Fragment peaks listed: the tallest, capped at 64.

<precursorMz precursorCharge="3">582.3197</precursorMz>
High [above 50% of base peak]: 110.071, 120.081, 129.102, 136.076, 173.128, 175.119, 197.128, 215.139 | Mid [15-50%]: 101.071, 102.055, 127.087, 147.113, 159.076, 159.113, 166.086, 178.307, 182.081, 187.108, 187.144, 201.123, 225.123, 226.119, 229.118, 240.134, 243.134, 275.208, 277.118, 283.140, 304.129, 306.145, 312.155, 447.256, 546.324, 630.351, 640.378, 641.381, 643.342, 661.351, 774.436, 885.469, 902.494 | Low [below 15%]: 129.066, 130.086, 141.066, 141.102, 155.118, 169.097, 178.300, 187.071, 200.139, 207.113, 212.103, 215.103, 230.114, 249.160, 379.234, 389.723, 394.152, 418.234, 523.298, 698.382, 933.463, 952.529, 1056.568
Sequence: ELSITGAK[+43.0058]QIDVGDKK - good
Elemental formula: C74H129N21O27 | Bond coverage: 8 of 15 | Taxon: Scylla paramamosain | Residues whose order the peaks leave open: E1-L2, S3-K8, G13-D14
Labelled peaks: y1 147.11 | y2 275.21 | y4 447.26 | y5 546.32 | y6 661.35 | y7 774.44 | y8 902.49 | b2 243.13 | y1-H2O 129.10 | y1-NH3 130.09 | y3-NH3++ 187.11 | y6-H2O 643.34 | y8-NH3 885.47 | y9-NH3 1056.57 | b2-H2O 225.12 | b3-H2O 312.16 | a1 102.06 | a2 215.14 | TGA-H2O internal 212.10 | TGA internal 230.11 | imm Q 101.07

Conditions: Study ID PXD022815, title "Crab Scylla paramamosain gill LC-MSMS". The sample analysed here came from Scylla paramamosain. Digestion enzyme: trypsin. The instrument was Orbitrap Fusion Lumos, and the fragmentation method was HCD.